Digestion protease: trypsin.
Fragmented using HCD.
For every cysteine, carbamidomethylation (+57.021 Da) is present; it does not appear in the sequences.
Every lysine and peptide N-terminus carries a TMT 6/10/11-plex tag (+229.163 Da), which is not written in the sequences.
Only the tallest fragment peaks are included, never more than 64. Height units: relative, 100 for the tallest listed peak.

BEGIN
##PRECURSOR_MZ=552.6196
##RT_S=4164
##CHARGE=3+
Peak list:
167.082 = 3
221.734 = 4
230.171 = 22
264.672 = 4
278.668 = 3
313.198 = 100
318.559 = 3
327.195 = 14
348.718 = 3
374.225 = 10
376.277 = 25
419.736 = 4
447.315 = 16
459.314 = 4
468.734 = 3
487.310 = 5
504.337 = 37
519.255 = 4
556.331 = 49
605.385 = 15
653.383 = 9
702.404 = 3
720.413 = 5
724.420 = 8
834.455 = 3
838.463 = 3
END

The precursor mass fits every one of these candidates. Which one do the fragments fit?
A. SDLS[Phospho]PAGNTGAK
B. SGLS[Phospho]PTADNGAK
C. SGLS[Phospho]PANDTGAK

Answer: C
Matched b and y ions: 4 for A, 5 for B and 8 for C.

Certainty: very high
Assigned peaks:
ion	m/z
y1	376.277
y2	447.315
y3	504.337
y4	605.385
y5	720.413
y6	834.455
b2	374.225
b3	487.310
y5-H2O	702.404
b4-H3PO4	556.331
b5-H3PO4	653.383
b6-H3PO4	724.420
b7-H3PO4	838.463
a3	459.314
whole tag	230.171